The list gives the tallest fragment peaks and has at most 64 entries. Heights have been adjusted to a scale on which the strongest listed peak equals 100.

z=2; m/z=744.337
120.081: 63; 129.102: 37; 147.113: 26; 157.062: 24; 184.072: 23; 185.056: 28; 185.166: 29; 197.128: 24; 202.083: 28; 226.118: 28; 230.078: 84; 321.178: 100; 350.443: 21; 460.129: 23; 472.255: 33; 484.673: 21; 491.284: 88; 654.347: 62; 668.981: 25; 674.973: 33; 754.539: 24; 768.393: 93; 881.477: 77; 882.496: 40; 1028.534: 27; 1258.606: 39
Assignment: NDDDFLNYGISSK (confident)
Elemental formula: C64H94N16O25
Calculated monoisotopic mass: 1486.6576 Da
Bond coverage: 8 of 12
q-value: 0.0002
Measured neutral mass: 1486.659 Da
Fragment assignments: 321.178 y3 | 768.393 y7 | 491.284 y5 | 230.078 b2 | 881.477 y8 | 120.081 Imm-F | 654.347 y6 | 1258.606 y11 | 129.102 y1-H2O | 202.083 a2 | 1028.534 y9 | 147.113 y1 | 460.129 b4

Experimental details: The study's record names Lathyrus oleraceus and Aspergillus oryzae RIB40. The study asks how spore inoculum size affects solid-state fermentation of whole yellow pea by Aspergillus oryzae, grown for 7 days. Aqueous extracts of colonized peas from different inoculum sizes were compared by secretome proteomics, alongside enzyme assays, colonization, biomass loss and sporulation. Conditions of this sample: material: aqueous extract of colonized pea; time: 7 days; medium: whole yellow pea (solid-state fermentation). Digestion was done with trypsin. The data come from Orbitrap Exploris 480.